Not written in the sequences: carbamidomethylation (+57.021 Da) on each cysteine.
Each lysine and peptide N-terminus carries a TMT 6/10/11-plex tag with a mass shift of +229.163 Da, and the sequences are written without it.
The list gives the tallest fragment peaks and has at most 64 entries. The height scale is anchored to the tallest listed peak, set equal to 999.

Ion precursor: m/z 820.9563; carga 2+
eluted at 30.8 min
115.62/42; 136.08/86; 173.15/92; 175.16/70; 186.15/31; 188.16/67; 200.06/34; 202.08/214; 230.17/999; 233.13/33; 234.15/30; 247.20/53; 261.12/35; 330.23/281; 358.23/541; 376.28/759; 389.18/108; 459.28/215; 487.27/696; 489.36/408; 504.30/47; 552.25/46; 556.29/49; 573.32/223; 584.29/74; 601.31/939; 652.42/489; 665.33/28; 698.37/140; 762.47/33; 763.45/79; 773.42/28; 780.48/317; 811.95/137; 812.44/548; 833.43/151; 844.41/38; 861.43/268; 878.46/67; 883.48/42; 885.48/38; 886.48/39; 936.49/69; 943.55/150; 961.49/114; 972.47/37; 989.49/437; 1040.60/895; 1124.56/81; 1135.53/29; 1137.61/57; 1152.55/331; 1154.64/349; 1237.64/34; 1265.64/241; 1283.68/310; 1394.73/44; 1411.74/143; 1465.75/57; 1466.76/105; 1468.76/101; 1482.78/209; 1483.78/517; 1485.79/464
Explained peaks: {"Y immonium": 136.08, "intact tag": 230.17, "internal-PY-CO": 233.13, "internal-PY": 261.12, "a1": 330.23, "b1": 358.23, "y1": 376.28, "internal-PYQ": 389.18, "a2": 459.28, "b2": 487.27, "y2": 489.36, "internal-PYQY": 552.25, "a3": 573.32, "b3-NH3": 584.29, "b3": 601.31, "y3": 652.42, "internal-PYQYL": 665.33, "b4": 698.37, "y4-H2O": 762.47, "y4-NH3": 763.45, "y4": 780.48, "p-H2O²⁺": 811.95, "p-NH3²⁺": 812.44, "a5": 833.43, "b5-NH3": 844.41, "b5": 861.43, "y5": 943.55, "a6": 961.49, "b6-NH3": 972.47, "b6": 989.49, "y6": 1040.60, "a7": 1124.56, "b7-NH3": 1135.53, "y7-NH3": 1137.61, "b7": 1152.55, "y7": 1154.64, "a8": 1237.64, "b8": 1265.64, "y8": 1283.68}
Hits:
1) QENPYQYLK (confidence 0.99)
Mods: only the fixed ones | Formula: C70[13C]8H119N15[15N]2O21 | Calculated mass: 1639.8976 Da | Mass error: +0.3 ppm | From protein: Glycosyltransferase (EU348_15770, A0A411DQD9) | Location: 250-258 | Neutral mass: 1639.898 Da | Order not fixed by the main ion series: none

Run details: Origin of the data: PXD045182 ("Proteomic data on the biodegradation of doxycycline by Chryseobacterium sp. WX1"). Source species: Chryseobacterium sp. P567. Enzymatic digestion was performed using trypsin. MS/MS on Orbitrap Exploris 480, fragmentation by HCD.